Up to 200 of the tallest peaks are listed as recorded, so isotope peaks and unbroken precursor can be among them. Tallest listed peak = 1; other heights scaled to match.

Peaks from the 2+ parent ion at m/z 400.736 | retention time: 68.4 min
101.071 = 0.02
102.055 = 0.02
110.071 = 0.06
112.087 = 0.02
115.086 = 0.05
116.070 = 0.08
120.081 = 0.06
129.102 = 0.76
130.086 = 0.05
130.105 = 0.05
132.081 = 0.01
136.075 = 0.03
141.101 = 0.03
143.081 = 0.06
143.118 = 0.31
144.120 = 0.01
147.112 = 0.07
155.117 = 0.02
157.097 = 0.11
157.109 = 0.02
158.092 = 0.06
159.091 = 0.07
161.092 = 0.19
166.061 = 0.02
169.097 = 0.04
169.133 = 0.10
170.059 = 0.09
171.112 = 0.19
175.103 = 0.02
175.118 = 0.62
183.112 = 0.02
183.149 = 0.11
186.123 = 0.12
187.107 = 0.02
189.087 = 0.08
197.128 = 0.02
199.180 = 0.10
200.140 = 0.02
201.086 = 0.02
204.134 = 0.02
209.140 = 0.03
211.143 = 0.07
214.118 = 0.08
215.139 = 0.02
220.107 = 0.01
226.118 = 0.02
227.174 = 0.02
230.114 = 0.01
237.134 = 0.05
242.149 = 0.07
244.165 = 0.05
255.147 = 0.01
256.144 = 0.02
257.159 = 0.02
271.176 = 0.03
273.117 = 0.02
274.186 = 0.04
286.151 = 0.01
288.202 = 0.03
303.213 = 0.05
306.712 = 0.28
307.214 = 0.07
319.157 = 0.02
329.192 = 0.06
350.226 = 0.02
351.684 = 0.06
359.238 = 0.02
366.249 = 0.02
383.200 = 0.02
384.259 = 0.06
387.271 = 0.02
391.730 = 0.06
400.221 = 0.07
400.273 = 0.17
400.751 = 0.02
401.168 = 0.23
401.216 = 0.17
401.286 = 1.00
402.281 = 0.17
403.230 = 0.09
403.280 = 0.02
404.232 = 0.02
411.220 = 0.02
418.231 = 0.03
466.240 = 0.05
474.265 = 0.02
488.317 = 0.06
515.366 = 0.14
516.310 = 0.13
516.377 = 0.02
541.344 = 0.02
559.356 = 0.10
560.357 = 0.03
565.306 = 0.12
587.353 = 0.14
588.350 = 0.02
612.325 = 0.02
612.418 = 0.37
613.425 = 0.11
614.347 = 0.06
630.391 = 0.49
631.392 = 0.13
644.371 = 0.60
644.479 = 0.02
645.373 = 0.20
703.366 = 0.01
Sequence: GVGALIDR
How sure: 95%
Modifications: none | Elemental formula: C34H61N11O11 | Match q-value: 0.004 | Protein match: GTPase Der (der, Q9KTW7) | Taxon: Vibrio cholerae | Precursor neutral mass: 799.457 Da | Order not shown by the fragments: G1-V2, I6-D7
Fragment assignments:
a2 129.10
y1 175.12
y6 644.37
y6 isotope 645.37
y5 587.35
y4 516.31
a3 186.12
b2 157.10
y3 403.23
b3 214.12
internal GAL 242.15
y1-NH3 158.09
precursor-H2O 2+ 391.73
a2 isotope 130.11
y1-H2O 157.11
immonium R-NH3 112.09
y3 isotope 404.23
y2-NH3 273.12

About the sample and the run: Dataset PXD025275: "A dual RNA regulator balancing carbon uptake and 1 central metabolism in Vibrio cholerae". Source species: Vibrio cholerae O1 biovar El Tor str. N16961. Sample details: material: cell lysate immunoprecipitate; genotype: wild type with empty vector control; treatment: anti-FLAG pull-down; medium: LB; time: mid-log phase. The enzyme used for digestion was trypsin. Instrument: Q Exactive Plus (fragmentation by HCD).